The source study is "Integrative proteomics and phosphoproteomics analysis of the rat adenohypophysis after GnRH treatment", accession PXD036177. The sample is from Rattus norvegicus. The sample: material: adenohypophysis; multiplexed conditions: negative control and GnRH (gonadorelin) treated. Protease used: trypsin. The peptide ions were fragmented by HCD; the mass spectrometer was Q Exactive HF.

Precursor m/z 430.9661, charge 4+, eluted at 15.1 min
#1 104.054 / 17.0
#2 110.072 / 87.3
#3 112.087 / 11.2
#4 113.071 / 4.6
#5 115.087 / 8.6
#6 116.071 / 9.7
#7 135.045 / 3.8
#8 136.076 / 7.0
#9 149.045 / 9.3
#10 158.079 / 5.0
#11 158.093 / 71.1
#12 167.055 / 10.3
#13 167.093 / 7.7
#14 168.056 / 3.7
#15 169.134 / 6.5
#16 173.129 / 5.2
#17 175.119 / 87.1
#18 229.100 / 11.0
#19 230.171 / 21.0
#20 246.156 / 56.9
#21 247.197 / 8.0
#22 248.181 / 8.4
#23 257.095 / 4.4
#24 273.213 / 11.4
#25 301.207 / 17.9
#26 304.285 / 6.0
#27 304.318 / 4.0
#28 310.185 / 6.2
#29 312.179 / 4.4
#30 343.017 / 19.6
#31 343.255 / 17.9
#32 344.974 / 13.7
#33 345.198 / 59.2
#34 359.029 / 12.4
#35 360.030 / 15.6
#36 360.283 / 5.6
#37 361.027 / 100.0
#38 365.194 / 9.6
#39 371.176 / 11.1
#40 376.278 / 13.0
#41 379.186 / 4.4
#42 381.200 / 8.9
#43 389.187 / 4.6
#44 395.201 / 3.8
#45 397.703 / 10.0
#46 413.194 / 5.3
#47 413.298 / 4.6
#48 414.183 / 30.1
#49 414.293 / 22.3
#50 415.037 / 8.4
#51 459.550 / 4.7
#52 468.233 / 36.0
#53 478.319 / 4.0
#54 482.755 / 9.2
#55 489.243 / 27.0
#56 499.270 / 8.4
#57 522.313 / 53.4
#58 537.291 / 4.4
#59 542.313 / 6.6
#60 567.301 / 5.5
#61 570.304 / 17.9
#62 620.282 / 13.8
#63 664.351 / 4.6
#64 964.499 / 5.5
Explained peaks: y1 +R (175.119); y2 +A (246.156); y5 +GAD (489.243); y6 +M (620.282); y14 3+ (459.550); b1 +[+229.1629]-D (345.198); b3 +PG (499.270); b4 +A (570.304); b6 2+ +HS (397.703); b8 +LG (964.499); b8 2+ (482.755); y1-NH3 (158.093); a4 (542.313); int. HSLG (395.201); M immonium (104.054); H immonium (110.072); R-NH3 immonium (112.087); cleaved tag (230.171)
Possible peptides:
1. [+229.1629]-DPGAHSLGHMGADAR (99%)
PTMs: a TMT 6/10/11-plex tag on the N-terminus | Share of listed intensity explained: 47% | From protein: Transcription factor 20 (Tcf20, A0A8I5YBI4) | Protein positions: 912-926 | Organism: Rattus norvegicus